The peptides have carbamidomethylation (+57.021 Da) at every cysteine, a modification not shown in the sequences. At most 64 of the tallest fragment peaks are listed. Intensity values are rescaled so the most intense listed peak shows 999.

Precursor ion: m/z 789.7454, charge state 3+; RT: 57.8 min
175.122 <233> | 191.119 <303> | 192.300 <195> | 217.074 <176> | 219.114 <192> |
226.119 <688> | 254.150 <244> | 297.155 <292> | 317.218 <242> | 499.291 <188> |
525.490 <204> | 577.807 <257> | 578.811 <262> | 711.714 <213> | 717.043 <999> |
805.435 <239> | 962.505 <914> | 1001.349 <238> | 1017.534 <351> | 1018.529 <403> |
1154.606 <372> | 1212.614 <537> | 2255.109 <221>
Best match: FAPQANEITLQHEELTVEGIK
Reliability: very likely, 90%
Modifications: none
Explained intensity: 57%
Bonds covered: 6 of 20
Protein: RNA helicase (ASPBRDRAFT_47350, A0A1L9U831)
Position in protein: 273-293
Species: Aspergillus brasiliensis
Precursor neutral mass: 2366.214 Da
Annotation: 717.043 [y19+++], 962.505 [y17++], 1018.529 [y9 M+1], 1154.606 [y10], 1017.534 [y9], 191.119 [a2], 297.155 [int. APQ], 577.807 [y10++], 317.218 [y3], 805.435 [y14++], 219.114 [b2]

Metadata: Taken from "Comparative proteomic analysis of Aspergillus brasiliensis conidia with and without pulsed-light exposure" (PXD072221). Sample from Aspergillus brasiliensis CBS 101740. For digestion, trypsin was used. What were the spectra measured on? Q Exactive HF.